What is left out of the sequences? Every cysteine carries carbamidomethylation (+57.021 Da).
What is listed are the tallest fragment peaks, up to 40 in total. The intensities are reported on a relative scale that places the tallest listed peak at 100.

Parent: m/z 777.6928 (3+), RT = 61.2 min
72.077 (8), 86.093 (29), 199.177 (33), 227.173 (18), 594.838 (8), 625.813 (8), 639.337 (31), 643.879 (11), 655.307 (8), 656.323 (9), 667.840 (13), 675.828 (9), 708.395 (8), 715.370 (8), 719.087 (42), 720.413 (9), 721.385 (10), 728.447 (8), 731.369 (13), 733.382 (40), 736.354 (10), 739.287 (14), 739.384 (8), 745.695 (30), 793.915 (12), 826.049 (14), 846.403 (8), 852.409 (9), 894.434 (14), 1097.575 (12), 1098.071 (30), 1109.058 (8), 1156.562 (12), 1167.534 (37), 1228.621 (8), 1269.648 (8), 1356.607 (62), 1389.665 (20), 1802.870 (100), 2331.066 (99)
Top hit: NEGIQFQSAPDSYYDELAQR (low)
Precursor neutral mass: 2330.057 Da
Ion assignments: y6 (731.369), y7 (894.434), y11 (1356.607), p (2331.066)

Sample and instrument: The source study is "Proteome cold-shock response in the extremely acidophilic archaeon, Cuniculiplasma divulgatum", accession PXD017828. Species: Cuniculiplasma divulgatum. Conditions of this sample: strain: S5 (JCM 30642T); material: cells; medium: modified DSMZ medium 88. Proteins were subjected to digestion with trypsin.